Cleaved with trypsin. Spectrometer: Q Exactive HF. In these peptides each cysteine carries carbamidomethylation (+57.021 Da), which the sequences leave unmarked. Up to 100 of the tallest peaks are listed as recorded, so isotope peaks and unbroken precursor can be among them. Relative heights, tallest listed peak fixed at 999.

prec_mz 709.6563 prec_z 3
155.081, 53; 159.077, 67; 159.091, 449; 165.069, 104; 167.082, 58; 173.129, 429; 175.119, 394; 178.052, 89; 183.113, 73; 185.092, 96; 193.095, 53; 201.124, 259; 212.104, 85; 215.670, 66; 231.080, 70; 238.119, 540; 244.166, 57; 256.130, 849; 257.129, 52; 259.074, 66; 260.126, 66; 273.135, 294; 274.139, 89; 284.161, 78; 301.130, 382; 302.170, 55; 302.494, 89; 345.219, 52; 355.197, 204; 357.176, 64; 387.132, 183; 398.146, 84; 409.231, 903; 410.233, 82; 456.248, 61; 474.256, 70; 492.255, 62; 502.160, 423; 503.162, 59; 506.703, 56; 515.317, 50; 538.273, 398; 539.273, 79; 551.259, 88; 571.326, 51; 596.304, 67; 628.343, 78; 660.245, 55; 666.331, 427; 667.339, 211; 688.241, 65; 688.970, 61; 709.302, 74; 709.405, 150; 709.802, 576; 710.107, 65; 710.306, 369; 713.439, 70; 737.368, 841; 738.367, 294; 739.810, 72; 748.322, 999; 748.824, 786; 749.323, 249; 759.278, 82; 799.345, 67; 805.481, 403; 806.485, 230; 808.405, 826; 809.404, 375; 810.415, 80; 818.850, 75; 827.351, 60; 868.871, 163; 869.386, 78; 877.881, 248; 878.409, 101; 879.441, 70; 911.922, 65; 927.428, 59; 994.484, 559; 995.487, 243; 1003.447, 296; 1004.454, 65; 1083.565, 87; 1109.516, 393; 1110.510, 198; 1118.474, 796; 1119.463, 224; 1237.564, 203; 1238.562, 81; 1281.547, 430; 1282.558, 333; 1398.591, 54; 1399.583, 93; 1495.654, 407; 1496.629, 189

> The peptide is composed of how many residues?
Residues: 19.

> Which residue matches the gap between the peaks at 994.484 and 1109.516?
The peaks are 115.032 apart, matching aspartate (D) with residue mass 115.027.

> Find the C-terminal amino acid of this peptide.
Arginine (R).

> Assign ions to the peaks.
748.322 y12(2+), 409.231 y3, 256.130 b3-H2O, 737.368 y6, 808.405 y7, 748.824 y12(2+) 13C, 994.484 y8, 159.091 W immonium, 173.129 internal TV-CO, 666.331 y5, 502.160 internal PCQ[+0.9840]D, 538.273 y4, 175.119 y1, 1109.516 y9, 809.404 y7 13C, 738.367 y6 13C, 201.124 internal TV, 749.323 y12(2+) 13C2, 877.881 y15(2+), 995.487 y8 13C, 667.339 y5 13C, 355.197 b4-H2O, 1110.510 y9 13C, 387.132 internal PCQ[+0.9840], 868.871 y15-H2O(2+), 410.233 y3 13C, 759.278 internal PCQ[+0.9840]DWA, 810.415 y7 13C2, 539.273 y4 13C, 284.161 internal TTV-H2O, 818.850 y14-NH3(2+), 183.113 internal TV-H2O, 739.810 y12-NH3(2+), 474.256 b5, 159.077 internal TG, 260.126 internal TGT, 688.241 internal PCQ[+0.9840]DW, 357.176 internal TGTP, 456.248 b5-H2O, 827.351 y14(2+), 503.162 internal PCQ[+0.9840]D 13C, 302.170 internal TTV, 1398.591 y11, 155.081 b2-H2O

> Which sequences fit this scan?
#1 ATTVTGTPCQ[+0.9840]DWAAQEPHR: fairly confident, 90%

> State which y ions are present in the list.
y1, y3, y4, y5, y6, y7, y8, y9, y11, y12, y14 and y15.

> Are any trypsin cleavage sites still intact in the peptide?
None present.